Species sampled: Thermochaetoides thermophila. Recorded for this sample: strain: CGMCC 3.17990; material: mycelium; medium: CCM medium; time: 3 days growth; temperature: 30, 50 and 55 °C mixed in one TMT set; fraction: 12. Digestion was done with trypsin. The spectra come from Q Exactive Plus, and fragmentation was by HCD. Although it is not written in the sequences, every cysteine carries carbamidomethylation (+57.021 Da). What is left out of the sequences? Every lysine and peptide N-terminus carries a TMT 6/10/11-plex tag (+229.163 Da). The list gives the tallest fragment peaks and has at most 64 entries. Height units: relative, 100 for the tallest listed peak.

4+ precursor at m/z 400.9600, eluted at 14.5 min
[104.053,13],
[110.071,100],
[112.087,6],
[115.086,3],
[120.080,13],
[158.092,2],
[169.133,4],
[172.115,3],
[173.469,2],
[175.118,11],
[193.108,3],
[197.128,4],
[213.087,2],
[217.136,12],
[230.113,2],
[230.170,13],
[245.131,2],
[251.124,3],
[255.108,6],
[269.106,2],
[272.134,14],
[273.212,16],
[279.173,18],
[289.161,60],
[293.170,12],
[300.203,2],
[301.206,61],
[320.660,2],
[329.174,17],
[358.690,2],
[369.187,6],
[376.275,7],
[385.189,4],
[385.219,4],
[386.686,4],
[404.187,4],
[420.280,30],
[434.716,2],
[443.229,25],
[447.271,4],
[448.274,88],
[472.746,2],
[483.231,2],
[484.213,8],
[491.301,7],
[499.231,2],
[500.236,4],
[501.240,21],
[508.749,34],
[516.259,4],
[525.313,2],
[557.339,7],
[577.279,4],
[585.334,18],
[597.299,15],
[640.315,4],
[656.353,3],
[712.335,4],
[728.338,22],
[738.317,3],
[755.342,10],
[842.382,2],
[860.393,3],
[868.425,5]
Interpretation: AFHMLDRPDNR
ID confidence: 0.99
Alternative assignments: nothing close
Calculated monoisotopic mass: 1599.8143 Da | Bonds covered: 10 of 10 | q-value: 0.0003 | Source protein: Uncharacterized protein (CTHT_0020030, G0S382) | Protein positions: 199-209 | Organism: Chaetomium thermophilum | Observed mass: 1599.811 Da
Fragment annotation: y1 at 175.12, y2 at 289.16, y3 at 404.19, y4 at 501.24, y4(2+) at 251.12, y5(2+) at 329.17, y6(2+) at 386.69, y7(2+) at 443.23, y8(2+) at 508.75, y9(2+) at 577.28, y9(3+) at 385.19, b1 at 301.21, b2 at 448.27, b3 at 585.33, b3(2+) at 293.17, b4(2+) at 358.69, b6(2+) at 472.75, y1-17 at 158.09, y2-17 at 272.13, y4-18 at 483.23, y4-17 at 484.21, y5-17 at 640.32, y5-17(2+) at 320.66, y6-17 at 755.34, y7-17 at 868.43, y7-17(2+) at 434.72, y8-17(2+) at 500.24, a1 at 273.21, a2 at 420.28, a3 at 557.34, int PD at 213.09, int ML-28 at 217.14, int ML at 245.13, int HM at 269.11, int DRP at 369.19, int LDR at 385.22, int MLDR at 516.26, M immonium at 104.05, H immonium at 110.07, R-17 immonium at 112.09, F immonium at 120.08, cleaved tag at 230.17